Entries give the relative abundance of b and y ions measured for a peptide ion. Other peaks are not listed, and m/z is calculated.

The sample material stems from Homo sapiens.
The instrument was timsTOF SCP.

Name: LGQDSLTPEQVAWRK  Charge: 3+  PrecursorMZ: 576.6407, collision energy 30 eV
    394.232 999 y6++
    489.293 975 y3+
    507.280 999 y8++
    557.804 677 y9++
    560.330 491 y4+
    659.399 548 y5+
    715.362 427 b7+
    787.457 483 y6+
    807.915 733 y14++
    1013.553 306 y8+

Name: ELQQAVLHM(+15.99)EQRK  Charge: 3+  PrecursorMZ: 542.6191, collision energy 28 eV
    303.214 602 y2+
    354.179 860 y5++
    371.193 548 b3+
    422.708 837 y6++
    431.272 632 y3+
    479.250 253 y7++
    528.785 596 y8++
    560.315 488 y4+
    564.303 686 y9++
    628.332 999 y10++
    692.362 488 y11++
    707.350 205 y5+
    844.409 235 y6+

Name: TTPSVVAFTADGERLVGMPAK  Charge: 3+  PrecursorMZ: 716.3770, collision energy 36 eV
    315.203 999 y3+
    387.187 278 b4+
    436.263 367 y8++
    446.243 215 y4+
    486.256 385 b5+
    503.265 246 y5+
    529.295 452 y10++
    586.808 479 y11++
    602.333 367 y6+
    622.327 640 y12++
    672.851 574 y13++
    746.385 412 y14++
    781.903 896 y15++
    831.438 506 y16++
    871.518 291 y8+
    880.972 291 y17++
    924.488 45 y18++
    973.014 968 y19++
    1000.561 363 y9+
    1057.582 354 y10+
    1172.609 229 y11+
    1344.694 318 y13+

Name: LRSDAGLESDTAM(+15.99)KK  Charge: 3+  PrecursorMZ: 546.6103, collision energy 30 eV
    270.192 316 b2+
    275.208 353 y2+
    300.659 390 b6++
    357.201 446 b7++
    398.697 349 y7++
    421.722 576 b8++
    422.243 290 y3+
    463.218 509 y8++
    465.238 286 b9++
    472.251 200 b4+
    493.280 215 y4+
    519.760 320 y9++
    543.289 186 b5+
    594.328 208 y5+
    600.310 999 b6+
    709.355 394 y6+
    713.394 576 b7+
    796.387 241 y7+
    842.437 249 b8+
    925.430 564 y8+
    1044.496 189 b10+